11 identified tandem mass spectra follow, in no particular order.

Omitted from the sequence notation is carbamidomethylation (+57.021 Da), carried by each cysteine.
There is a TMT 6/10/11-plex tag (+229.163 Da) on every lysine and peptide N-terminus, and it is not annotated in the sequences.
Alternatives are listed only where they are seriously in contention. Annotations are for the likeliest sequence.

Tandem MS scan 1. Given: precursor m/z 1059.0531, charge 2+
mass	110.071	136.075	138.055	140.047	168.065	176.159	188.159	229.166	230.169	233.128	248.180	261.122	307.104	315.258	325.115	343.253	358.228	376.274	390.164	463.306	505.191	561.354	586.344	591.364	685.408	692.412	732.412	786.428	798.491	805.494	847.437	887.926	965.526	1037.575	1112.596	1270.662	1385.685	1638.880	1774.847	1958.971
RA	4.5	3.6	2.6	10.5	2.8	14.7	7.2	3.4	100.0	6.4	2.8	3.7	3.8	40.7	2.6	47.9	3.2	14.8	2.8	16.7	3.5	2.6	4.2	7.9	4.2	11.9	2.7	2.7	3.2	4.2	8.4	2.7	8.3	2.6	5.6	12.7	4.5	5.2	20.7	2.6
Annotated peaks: 376.274: y1 +K, 463.306: y2 +S, 591.364: y3 +Q, 692.412: y4 +T, 805.494: y5 +L, 965.526: y6 +C, 1112.596: y7 +F, 1270.662: y9 +GT, 1385.685: y10 +D, 1774.847: y13 +PYE, 887.926: y13(2+), 343.253: b1 +I, 732.412: b4 +PYE, 847.437: b5 +D, 315.258: a1, 233.128: internal-PY-CO, 261.122: internal-PY, 390.164: internal-PYE, 505.191: internal-PYED, 136.075: Y immonium, 230.169: cleaved tag
Proposed sequence: IPYEDGTFCLTQSK
Est. probability: 0.99
PTMs: only the fixed ones
Theoretical neutral mass: 2116.0916 Da
Mass error: +0.0 ppm
Taxon: Nematostella vectensis

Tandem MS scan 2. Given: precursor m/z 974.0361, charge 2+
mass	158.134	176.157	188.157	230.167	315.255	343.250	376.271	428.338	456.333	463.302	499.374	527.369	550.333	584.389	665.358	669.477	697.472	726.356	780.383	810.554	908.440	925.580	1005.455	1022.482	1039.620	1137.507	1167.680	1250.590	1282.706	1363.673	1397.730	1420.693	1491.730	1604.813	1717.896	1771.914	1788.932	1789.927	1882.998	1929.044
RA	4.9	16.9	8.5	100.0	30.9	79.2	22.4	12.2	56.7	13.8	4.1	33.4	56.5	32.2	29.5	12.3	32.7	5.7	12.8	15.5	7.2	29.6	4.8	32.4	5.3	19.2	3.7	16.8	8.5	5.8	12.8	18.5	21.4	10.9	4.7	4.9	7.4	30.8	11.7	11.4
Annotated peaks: 376.271: y1 +K, 463.302: y2 +S, 550.333: y3 +S, 665.358: y4 +D, 780.383: y5 +D, 908.440: y6 +Q, 1022.482: y7 +N, 1137.507: y8 +D, 1250.590: y9 +L, 1363.673: y10 +L, 1420.693: y11 +G, 1491.730: y12 +A, 1604.813: y13 +I, 343.250: b1 +L, 456.333: b2 +I, 527.369: b3 +A, 584.389: b4 +G, 697.472: b5 +L, 810.554: b6 +L, 925.580: b7 +D, 1039.620: b8 +N, 1167.680: b9 +Q, 1282.706: b10 +D, 1397.730: b11 +D, 1005.455: y7-NH3, 315.255: a1, 428.338: a2, 499.374: a3, 669.477: a5, 230.167: cleaved tag
Proposed sequence: LIAGLLDNQDDSSK
Est. probability: 0.99
PTMs: only the fixed ones
Theoretical neutral mass: 1946.0726 Da
Mass error: -7.7 ppm
Taxon: Nematostella vectensis

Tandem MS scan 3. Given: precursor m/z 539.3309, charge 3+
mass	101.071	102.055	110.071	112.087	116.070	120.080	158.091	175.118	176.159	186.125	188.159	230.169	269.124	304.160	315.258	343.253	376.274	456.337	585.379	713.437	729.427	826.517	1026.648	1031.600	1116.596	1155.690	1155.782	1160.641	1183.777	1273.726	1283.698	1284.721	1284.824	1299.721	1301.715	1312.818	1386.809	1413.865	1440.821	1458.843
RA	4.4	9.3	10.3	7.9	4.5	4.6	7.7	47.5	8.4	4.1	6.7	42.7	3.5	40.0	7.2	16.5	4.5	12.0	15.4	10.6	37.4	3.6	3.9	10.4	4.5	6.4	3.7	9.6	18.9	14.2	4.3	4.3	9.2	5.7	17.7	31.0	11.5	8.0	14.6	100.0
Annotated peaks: 175.118: y1 +R, 304.160: y2 +E, 1031.600: y6, 1160.641: y7 +E, 1273.726: y8 +I, 343.253: b1 +L, 456.337: b2 +I, 585.379: b3 +E, 713.437: b4 +Q, 826.517: b5 +L, 1183.777: b6 +K, 1312.818: b7 +E, 158.091: y1-NH3, 315.258: a1, 1155.782: a6, 1284.824: a7, 729.427: internal-LKEE, 101.071: Q immonium, 102.055: E immonium, 112.087: R-NH3 immonium, 230.169: cleaved tag
Proposed sequence: LIEQLKEER
Est. probability: 0.99
PTMs: only the fixed ones
Theoretical neutral mass: 1614.9711 Da
Mass error: -0.1 ppm
Taxon: Nematostella vectensis

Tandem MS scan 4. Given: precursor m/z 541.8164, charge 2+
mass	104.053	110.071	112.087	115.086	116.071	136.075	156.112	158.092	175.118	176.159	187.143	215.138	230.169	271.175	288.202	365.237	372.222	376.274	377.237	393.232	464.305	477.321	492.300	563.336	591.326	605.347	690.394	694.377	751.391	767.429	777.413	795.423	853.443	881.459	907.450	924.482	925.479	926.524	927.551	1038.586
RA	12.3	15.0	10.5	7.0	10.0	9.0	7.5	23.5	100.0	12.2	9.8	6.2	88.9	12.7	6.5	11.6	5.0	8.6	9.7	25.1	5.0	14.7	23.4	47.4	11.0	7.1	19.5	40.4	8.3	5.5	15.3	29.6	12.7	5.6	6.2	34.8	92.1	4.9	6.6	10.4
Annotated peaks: 175.118: y1 +R, 288.202: y2 +L, 591.326: y5 +AMT, 690.394: y6 +V, 393.232: b1 +Y, 492.300: b2 +V, 563.336: b3 +A, 694.377: b4 +M, 795.423: b5 +T, 158.092: y1-NH3, 271.175: y2-NH3, 372.222: y3-NH3, 777.413: b5-H2O, 365.237: a1, 464.305: a2, 767.429: a5, 187.143: internal-TL-CO, 215.138: internal-TL, 104.053: M immonium, 112.087: R-NH3 immonium, 136.075: Y immonium, 230.169: cleaved tag
Proposed sequence: YVAMTLR
Est. probability: 0.99
PTMs: only the fixed ones
Theoretical neutral mass: 1081.6157 Da
Mass error: +2.4 ppm
Taxon: Nematostella vectensis

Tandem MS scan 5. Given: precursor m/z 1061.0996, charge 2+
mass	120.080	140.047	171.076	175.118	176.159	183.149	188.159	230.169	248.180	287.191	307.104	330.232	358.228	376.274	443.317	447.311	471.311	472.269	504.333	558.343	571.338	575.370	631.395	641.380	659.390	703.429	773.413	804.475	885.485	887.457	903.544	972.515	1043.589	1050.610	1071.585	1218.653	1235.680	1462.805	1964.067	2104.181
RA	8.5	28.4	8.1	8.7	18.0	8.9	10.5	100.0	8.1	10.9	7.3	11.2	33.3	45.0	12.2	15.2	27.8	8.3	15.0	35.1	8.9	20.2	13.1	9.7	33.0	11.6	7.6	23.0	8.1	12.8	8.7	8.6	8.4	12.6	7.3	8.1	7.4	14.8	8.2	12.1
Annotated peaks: 376.274: y1 +K, 504.333: y2 +Q, 575.370: y3 +A, 703.429: y4 +Q, 804.475: y5 +T, 903.544: y6 +V, 1050.610: y7 +F, 1462.805: y11, 287.191: b1 +G, 358.228: b2 +A, 471.311: b3 +L, 558.343: b4 +S, 659.390: b5 +T, 885.485: b7 +PE, 972.515: b8 +S, 1071.585: b9 +V, 1218.653: b10 +F, 641.380: b5-H2O, 330.232: a2, 443.317: a3, 631.395: a5, 1043.589: a9, 120.080: F immonium, 230.169: cleaved tag
Proposed sequence: GALSTPESVFVTQAQK
Est. probability: 0.99
PTMs: only the fixed ones
Theoretical neutral mass: 2120.1883 Da
Mass error: -1.7 ppm
Taxon: Nematostella vectensis

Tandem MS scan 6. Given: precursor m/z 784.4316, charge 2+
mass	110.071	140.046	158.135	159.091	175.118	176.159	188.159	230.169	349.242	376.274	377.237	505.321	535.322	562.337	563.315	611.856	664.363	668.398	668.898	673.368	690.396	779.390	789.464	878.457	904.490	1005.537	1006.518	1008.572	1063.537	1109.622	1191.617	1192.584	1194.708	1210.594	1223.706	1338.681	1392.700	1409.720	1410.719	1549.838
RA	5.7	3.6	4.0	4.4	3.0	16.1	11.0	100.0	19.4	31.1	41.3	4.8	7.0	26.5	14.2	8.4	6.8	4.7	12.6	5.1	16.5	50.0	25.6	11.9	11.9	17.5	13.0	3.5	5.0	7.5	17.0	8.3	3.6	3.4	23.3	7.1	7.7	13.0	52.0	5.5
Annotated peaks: 376.274: y1 +K, 505.321: y2 +E, 562.337: y3 +G, 690.396: y4 +Q, 789.464: y5 +V, 904.490: y6 +D, 1005.537: y7 +T, 1191.617: y8 +W, 377.237: b1 +F, 563.315: b2 +W, 664.363: b3 +T, 779.390: b4 +D, 878.457: b5 +V, 1006.518: b6 +Q, 1063.537: b7 +G, 1192.584: b8 +E, 673.368: y4-NH3, 349.242: a1, 535.322: a2, 159.091: W immonium, 230.169: cleaved tag
Proposed sequence: FWTDVQGEK
Est. probability: 0.99
PTMs: only the fixed ones
Theoretical neutral mass: 1566.8448 Da
Mass error: +2.5 ppm
Taxon: Nematostella vectensis

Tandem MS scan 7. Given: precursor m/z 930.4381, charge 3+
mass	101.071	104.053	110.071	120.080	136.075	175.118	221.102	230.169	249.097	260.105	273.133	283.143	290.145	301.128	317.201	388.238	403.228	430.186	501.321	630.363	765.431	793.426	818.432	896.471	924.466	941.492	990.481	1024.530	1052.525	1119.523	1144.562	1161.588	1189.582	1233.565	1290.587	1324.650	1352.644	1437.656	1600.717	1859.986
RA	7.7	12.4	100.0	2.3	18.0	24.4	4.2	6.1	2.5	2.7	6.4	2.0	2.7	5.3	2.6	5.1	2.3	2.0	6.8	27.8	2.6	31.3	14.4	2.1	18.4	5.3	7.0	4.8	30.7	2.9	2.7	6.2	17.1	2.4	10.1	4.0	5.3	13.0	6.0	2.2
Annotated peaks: 175.118: y1 +R, 290.145: y2 +D, 403.228: y3 +L, 818.432: y7, 990.481: y9 +GD, 1119.523: y10 +E, 1233.565: y11 +N, 1290.587: y12 +G, 1437.656: y13 +F, 1600.717: y14 +Y, 317.201: b1 +S, 388.238: b2 +A, 501.321: b3 +I, 630.363: b4 +E, 793.426: b5 +Y, 924.466: b6 +M, 1052.525: b7 +Q, 1189.582: b8 +H, 1352.644: b9 +Y, 765.431: a5, 896.471: a6, 1024.530: a7, 1161.588: a8, 1324.650: a9, 260.105: internal-MQ, 273.133: internal-HY-CO, 301.128: internal-HY, 101.071: Q immonium, 104.053: M immonium, 110.071: H immonium, 120.080: F immonium, 136.075: Y immonium, 230.169: cleaved tag
Proposed sequence: SAIEYMQHYFGNEGDSTNLLDR
Est. probability: 0.98
PTMs: only the fixed ones
Theoretical neutral mass: 2788.2965 Da
Mass error: -1.5 ppm
Taxon: Nematostella vectensis

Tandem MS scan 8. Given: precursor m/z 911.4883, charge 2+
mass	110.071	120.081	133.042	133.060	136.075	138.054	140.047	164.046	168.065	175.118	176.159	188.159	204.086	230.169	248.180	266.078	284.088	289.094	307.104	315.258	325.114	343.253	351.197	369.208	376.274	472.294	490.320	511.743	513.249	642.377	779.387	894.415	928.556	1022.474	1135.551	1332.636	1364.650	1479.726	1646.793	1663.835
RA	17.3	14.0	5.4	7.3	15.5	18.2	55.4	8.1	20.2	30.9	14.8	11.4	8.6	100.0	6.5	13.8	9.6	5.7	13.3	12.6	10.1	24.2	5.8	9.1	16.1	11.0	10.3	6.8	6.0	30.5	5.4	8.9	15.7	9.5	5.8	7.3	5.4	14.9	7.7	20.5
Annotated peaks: 175.118: y1 +R, 928.556: y9, 1332.636: y12 +CED, 1479.726: y13 +F, 343.253: b1 +L, 490.320: b2 +F, 779.387: b4 +CE, 894.415: b5 +D, 1022.474: b6 +Q, 1135.551: b7 +L, 1364.650: b10 +SAA, 315.258: a1, 120.081: F immonium, 133.042: C(cam) immonium, 230.169: cleaved tag
Proposed sequence: LFCEDQLSAAIAVR
Est. probability: 0.99
PTMs: only the fixed ones
Theoretical neutral mass: 1820.9658 Da
Mass error: -2.0 ppm

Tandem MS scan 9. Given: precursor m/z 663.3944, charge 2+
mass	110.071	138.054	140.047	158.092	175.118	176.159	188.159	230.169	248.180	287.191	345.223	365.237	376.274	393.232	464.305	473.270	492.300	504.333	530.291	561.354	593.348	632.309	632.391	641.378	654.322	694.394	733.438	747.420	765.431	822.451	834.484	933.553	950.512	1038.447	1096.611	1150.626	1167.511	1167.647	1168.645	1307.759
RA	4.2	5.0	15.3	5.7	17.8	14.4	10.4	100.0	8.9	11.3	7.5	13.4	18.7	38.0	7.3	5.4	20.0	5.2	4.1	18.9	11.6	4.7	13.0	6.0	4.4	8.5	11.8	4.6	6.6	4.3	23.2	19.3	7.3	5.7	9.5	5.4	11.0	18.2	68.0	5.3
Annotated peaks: 376.274: y1 +K, 504.333: y2 +Q, 561.354: y3 +G, 632.391: y4 +A, 733.438: y5 +T, 834.484: y6 +T, 933.553: y7 +V, 393.232: b1 +Y, 492.300: b2 +V, 593.348: b3 +T, 694.394: b4 +T, 765.431: b5 +A, 822.451: b6 +G, 950.512: b7 +Q, 747.420: b5-H2O, 365.237: a1, 464.305: a2, 230.169: cleaved tag
Proposed sequence: YVTTAGQK
Est. probability: 0.99
PTMs: only the fixed ones
Theoretical neutral mass: 1324.7756 Da
Mass error: -1.1 ppm
Taxon: Nematostella vectensis

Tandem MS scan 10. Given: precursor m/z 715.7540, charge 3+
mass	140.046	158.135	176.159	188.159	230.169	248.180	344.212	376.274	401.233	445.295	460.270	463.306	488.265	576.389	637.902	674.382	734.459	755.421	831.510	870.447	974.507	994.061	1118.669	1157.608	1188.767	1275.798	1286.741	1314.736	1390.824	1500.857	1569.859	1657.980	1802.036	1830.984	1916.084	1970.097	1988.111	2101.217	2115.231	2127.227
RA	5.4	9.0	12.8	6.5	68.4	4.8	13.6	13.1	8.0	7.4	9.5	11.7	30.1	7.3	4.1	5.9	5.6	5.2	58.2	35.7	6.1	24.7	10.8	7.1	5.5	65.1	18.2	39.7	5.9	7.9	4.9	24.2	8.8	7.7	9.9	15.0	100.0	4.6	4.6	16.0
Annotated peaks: 376.274: y1 +K, 463.306: y2 +S, 576.389: y3 +L, 734.459: y5 +GT, 831.510: y6 +P, 1188.767: y7 +K, 1275.798: y8 +S, 1390.824: y9 +D, 1657.980: y12 +PGL, 1802.036: y14 +GS, 344.212: b1 +N, 401.233: b2 +G, 488.265: b3 +S, 755.421: b6 +PGL, 870.447: b7 +D, 1314.736: b9 +SK, 1569.859: b12 +PGT, 445.295: y2-H2O, 460.270: a3, 1286.741: a9, 230.169: cleaved tag
Proposed sequence: NGSPGLDSKPGTLSK
Est. probability: 0.99
PTMs: only the fixed ones
Theoretical neutral mass: 2144.2410 Da
Mass error: -0.4 ppm
Taxon: Nematostella vectensis

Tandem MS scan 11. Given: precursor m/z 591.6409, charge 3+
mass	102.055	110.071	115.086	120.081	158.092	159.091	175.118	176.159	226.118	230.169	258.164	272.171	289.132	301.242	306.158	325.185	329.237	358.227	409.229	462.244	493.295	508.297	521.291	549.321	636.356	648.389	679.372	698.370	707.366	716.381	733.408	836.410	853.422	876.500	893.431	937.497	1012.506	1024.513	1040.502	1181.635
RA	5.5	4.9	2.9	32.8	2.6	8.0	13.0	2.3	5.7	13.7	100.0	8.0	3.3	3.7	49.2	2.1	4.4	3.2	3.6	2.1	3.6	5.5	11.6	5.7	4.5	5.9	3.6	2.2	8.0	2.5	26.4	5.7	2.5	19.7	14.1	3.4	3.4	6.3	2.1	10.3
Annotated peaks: 175.118: y1 +R, 272.171: y2 +P, 409.229: y3 +H, 508.297: y4 +V, 636.356: y5 +Q, 733.408: y6 +P, 937.497: y8 +GF, 358.227: b2 +AG, 521.291: b3 +Y, 707.366: b4 +W, 836.410: b5 +E, 893.431: b6 +G, 1040.502: b7 +F, 158.092: y1-NH3, 716.381: y6-NH3, 493.295: a3, 679.372: a4, 1012.506: a7, 325.185: internal-PQV, 462.244: internal-PQVH, 102.055: E immonium, 110.071: H immonium, 120.081: F immonium, 159.091: W immonium, 230.169: cleaved tag
Proposed sequence: AGYWEGFPQVHPR
Est. probability: 0.99
PTMs: only the fixed ones
Theoretical neutral mass: 1771.8997 Da
Mass error: +0.6 ppm
Taxon: Nematostella vectensis

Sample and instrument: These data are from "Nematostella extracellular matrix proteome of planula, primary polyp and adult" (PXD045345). The analysed material came from Nematostella vectensis. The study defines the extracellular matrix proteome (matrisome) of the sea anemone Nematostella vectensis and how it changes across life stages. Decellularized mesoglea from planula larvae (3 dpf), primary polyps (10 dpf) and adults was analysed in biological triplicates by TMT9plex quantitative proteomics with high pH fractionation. The peptides result from digestion with trypsin. The mass spectrometer used for acquisition was Q Exactive.